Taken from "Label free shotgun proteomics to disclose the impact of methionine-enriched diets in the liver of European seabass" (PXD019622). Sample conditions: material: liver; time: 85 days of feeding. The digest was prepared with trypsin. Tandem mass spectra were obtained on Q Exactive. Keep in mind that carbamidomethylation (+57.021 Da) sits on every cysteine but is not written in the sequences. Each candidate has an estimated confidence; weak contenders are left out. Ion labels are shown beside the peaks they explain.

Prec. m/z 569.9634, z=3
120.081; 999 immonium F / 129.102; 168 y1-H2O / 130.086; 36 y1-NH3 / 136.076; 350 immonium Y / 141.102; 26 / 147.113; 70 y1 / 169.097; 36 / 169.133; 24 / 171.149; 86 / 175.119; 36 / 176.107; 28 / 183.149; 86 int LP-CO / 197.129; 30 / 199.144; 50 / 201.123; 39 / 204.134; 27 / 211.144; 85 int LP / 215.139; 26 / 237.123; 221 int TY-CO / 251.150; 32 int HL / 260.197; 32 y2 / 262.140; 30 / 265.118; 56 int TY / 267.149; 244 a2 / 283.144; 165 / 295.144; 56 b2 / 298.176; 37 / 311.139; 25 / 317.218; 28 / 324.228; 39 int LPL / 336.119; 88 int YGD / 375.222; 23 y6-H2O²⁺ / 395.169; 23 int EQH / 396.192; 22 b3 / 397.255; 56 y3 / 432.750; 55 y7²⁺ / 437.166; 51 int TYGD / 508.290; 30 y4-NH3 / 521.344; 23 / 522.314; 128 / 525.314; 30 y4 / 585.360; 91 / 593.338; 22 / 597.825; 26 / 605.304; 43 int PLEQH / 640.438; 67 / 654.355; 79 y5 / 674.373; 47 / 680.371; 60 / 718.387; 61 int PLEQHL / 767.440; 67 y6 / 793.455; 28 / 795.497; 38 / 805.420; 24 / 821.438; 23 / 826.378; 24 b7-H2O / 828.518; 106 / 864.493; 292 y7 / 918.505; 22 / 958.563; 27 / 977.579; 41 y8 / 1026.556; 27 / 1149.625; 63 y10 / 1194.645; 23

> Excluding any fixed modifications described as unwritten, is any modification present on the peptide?
No.

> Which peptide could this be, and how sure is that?
1) FFTYGDLPLEQHLK | 0.99

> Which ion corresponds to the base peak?
You are looking at immonium F at m/z 120.081, which corresponds to the immonium ion of phenylalanine.

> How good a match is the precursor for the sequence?
The deviation from the calculated m/z of 569.9629 is +0.9 ppm.

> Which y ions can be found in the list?
y1, y2, y3, y4, y5, y6, y7, y8 and y10.